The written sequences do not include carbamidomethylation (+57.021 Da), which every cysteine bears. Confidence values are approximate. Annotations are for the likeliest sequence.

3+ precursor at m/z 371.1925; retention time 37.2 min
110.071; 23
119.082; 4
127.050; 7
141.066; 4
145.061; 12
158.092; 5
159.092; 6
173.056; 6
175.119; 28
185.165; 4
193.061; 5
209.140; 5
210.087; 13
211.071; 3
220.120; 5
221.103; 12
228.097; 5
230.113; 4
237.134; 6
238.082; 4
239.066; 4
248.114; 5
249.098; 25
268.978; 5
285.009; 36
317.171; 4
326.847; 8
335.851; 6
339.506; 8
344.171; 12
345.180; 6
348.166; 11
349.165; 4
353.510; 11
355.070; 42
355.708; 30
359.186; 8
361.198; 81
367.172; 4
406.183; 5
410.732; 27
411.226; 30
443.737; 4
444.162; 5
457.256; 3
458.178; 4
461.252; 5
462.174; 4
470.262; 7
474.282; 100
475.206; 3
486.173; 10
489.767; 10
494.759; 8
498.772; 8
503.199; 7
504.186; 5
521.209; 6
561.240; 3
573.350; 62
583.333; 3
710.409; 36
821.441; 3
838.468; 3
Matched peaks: 175.119 = y1 +R | 361.198 = y2 +W | 474.282 = y3 +L | 573.350 = y4 +V | 710.409 = y5 +H | 355.708 = y5 2+ | 838.468 = y6 +Q | 470.262 = y7 2+ +T | 498.772 = y8 2+ +G | 173.056 = b2 +DG | 158.092 = y1-NH3 | 344.171 = y2-NH3 | 457.256 = y3-NH3 | 821.441 = y6-NH3 | 411.226 = y6-NH3 2+ | 461.252 = y7-H2O 2+ | 489.767 = y8-H2O 2+ | 521.209 = b5-H2O | 145.061 = a2 | 209.140 = int(HV-CO) | 230.113 = int(TQ) | 237.134 = int(HV) | 367.172 = int(TQH) | 110.071 = H immonium | 159.092 = W immonium
Likeliest peptide: DGTQHVLWR (0.99)
Modifications: none
Elemental formula: C49H74N16O14
Matched intensity: 60%
Backbone bonds with an ion: 8 of 8
From protein: Platelet-activating factor acetylhydrolase IB subunit alpha1 (PAFAH1B3, Q15102)
Position in protein: 75-83
Stretches of unproven order: none

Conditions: Sample from Homo sapiens. How were the ions fragmented? By HCD.